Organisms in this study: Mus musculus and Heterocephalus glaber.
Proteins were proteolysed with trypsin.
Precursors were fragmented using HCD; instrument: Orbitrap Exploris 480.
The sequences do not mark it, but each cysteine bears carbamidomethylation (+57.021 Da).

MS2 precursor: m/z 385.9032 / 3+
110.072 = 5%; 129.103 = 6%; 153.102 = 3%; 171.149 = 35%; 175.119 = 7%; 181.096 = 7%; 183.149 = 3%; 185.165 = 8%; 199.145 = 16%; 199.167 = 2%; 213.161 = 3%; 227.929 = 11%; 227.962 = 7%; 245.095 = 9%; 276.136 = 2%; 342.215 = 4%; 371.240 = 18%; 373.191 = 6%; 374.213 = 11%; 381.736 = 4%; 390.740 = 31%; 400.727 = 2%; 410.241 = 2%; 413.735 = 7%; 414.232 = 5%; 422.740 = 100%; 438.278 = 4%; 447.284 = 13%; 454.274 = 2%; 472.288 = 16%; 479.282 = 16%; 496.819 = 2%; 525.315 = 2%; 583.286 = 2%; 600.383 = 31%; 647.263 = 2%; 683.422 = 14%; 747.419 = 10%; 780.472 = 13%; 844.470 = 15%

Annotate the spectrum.
171.149 → a2
175.119 → y1
185.165 → int. VL-CO
199.145 → b2
213.161 → int. VL
245.095 → int. PM[+15.9949]
276.136 → int. M[+15.9949]K
342.215 → y6-CH4SO++
371.240 → y3
373.191 → int. PM[+15.9949]K
374.213 → y6++
390.740 → y7-CH4SO++
413.735 → y7-H2O++
422.740 → y7++
447.284 → y8-CH4SO++
454.274 → y4-H2O
472.288 → y4
479.282 → y8++
600.383 → y5
683.422 → y6-CH4SO
747.419 → y6
780.472 → y7-CH4SO
844.470 → y7

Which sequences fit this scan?
VVLPM[+15.9949]KTPVR
Chance of being right: 99%

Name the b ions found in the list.
b2.

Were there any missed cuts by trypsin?
1 left uncut: after K6.

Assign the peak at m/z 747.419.
It is y6 at m/z 747.419: the last 6 residues (MKTPVR), charge 1+.